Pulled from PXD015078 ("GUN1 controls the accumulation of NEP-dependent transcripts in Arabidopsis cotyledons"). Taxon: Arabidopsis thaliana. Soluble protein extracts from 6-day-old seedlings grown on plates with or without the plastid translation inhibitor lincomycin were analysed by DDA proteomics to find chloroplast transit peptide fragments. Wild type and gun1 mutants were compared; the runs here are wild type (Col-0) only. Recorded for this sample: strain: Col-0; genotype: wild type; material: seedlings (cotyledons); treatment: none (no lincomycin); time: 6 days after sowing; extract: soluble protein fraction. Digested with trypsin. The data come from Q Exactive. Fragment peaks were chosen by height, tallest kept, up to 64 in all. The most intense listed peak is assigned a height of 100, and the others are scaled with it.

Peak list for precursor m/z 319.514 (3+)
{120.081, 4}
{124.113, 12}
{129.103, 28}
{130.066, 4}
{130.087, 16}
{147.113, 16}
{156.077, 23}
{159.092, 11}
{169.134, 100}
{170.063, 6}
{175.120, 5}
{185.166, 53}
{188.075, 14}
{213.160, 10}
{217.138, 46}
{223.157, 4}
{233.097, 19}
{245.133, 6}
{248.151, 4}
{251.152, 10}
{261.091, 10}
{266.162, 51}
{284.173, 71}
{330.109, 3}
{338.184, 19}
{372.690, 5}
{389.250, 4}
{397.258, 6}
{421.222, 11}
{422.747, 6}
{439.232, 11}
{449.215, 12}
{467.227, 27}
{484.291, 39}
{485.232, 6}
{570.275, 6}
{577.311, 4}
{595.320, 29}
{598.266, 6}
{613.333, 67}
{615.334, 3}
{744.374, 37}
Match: VLMESIHK, 99%
Monoisotopic mass: 955.5161 Da
Explained intensity: 69%
Precursor neutral mass: 955.520 Da
Marked peaks: y1 at 147.11, y2 at 284.17, y3 at 397.26, y4 at 484.29, y5 at 613.33, y6 at 744.37, y6++ at 372.69, b2 at 213.16, y1-H2O at 129.10, y1-NH3 at 130.09, y2-H2O at 266.16, y5-H2O at 595.32, a2 at 185.17, int. LM-CO at 217.14, int. IH-CO at 223.16, int. ME-CO at 233.10, int. LM at 245.13, int. IH at 251.15, int. ME at 261.09, int. SIH at 338.18, int. ESIH at 467.23